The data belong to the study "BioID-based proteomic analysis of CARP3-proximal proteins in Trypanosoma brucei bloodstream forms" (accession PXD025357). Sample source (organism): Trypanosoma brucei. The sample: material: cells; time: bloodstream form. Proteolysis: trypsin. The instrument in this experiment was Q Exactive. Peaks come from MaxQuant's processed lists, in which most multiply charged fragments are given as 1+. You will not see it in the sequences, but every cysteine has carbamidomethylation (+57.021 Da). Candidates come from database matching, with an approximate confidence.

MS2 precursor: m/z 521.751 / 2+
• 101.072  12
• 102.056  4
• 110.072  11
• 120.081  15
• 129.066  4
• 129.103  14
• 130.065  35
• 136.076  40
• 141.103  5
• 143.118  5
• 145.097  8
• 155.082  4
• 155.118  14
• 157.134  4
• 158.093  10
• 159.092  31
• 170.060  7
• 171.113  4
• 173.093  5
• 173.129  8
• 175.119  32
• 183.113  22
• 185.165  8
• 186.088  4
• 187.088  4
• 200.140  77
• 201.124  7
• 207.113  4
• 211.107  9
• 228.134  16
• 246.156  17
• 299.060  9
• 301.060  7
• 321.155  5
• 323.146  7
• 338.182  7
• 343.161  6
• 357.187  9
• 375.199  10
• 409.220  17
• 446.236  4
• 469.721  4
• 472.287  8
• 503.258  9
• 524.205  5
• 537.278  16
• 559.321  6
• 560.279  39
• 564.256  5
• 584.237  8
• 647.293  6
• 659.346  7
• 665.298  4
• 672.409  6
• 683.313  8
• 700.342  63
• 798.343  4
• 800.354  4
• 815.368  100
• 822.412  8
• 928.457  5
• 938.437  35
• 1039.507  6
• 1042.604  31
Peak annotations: 175.119 -> y1 +R; 338.182 -> y2 +Y; 409.220 -> y3 +A; 537.278 -> y4 +Q; 700.342 -> y5 +Y; 815.368 -> y6 +D; 928.457 -> y7 +L; 228.134 -> b2 +NL; 343.161 -> b3 +D; 158.093 -> y1-NH3; 321.155 -> y2-NH3; 683.313 -> y5-NH3; 798.343 -> y6-NH3; 211.107 -> b2-NH3; 200.140 -> a2; 101.072 -> immonium Q; 136.076 -> immonium Y
Putative peptide: NLDYQAYR, 99%
Modified residues: none
Explained intensity: 47%
Bonds covered: 7 of 7
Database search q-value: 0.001
Source protein: thioredoxin-dependent peroxiredoxin (Tb08.26N11.460, D6XKT6)
Protein positions: 27-34
Organism: Trypanosoma brucei